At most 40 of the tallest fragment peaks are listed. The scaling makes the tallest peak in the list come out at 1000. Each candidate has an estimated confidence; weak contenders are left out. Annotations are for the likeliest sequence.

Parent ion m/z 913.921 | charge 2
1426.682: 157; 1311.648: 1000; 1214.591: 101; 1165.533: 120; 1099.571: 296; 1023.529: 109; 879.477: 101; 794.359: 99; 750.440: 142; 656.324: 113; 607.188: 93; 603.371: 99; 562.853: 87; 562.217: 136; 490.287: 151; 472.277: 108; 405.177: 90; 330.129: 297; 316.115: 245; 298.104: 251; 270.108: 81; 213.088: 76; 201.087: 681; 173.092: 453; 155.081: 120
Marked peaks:
* 490.287 = y4
* 603.371 = y5 +L
* 750.440 = y6 +F
* 879.477 = y7 +E
* 1099.571 = y9 +GY
* 1214.591 = y10 +D
* 1311.648 = y11 +P
* 656.324 = y11++
* 1426.682 = y12 +D
* 201.087 = b2 +AE
* 330.129 = b3 +E
* 472.277 = y4-H2O
* 173.092 = a2
* 213.088 = int(DP)
* 270.108 = int(PDG)
* 298.104 = int(EAD-H2O)
* 316.115 = int(EAD)
* 562.217 = int(PDGYE)
Shortlist:
  AEEADPDGYEFLETLK (secure, 99%)
Modified residues: none
Molecular formula: C81H119N17O31
Calculated monoisotopic mass: 1825.8258 Da
Cleavages seen: 10 of 15
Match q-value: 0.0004
Source protein: Calsequestrin-1 (Casq1, O09165)
Residues: 289-304
Termini: one end was not made by the enzyme

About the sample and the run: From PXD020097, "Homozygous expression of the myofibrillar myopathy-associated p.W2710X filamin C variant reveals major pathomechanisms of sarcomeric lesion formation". organism=Mus musculus. Sample conditions: material: soleus muscle fiber sarcoplasm, laser-microdissected; extract: tryptic digest. Proteins were proteolysed with trypsin. MS/MS acquired on Q Exactive.